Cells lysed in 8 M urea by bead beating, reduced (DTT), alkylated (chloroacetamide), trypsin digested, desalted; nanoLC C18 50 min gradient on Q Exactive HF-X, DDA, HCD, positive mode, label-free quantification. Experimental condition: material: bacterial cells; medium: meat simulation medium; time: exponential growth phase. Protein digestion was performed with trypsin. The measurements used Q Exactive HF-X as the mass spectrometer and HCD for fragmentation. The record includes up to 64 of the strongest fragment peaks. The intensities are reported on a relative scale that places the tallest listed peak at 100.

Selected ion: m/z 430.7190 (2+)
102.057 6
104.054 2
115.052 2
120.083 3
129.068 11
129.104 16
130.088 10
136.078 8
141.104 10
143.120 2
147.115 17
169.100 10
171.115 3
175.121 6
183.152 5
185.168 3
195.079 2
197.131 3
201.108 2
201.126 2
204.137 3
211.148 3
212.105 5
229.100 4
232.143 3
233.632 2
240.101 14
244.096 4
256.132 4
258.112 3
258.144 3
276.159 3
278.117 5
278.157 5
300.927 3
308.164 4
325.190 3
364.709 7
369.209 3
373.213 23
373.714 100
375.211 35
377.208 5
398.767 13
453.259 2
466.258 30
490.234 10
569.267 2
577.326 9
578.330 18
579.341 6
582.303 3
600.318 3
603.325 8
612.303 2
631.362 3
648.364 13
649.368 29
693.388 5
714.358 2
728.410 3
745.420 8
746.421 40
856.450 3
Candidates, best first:
* EQIDPMK, probability 99%
Mods: none
Calculated monoisotopic mass: 859.4110 Da
Bond coverage: 5 of 6
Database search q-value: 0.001
Taxon: Carnobacterium divergens
Peak identities:
mz,ion
102.06,a1
104.05,imm. M
129.10,y1-H2O
130.09,y1-NH3
147.12,y1
240.10,b2-H2O
258.11,b2
278.16,y2
375.21,y3
490.23,y4
603.33,y5
714.36,y6-NH3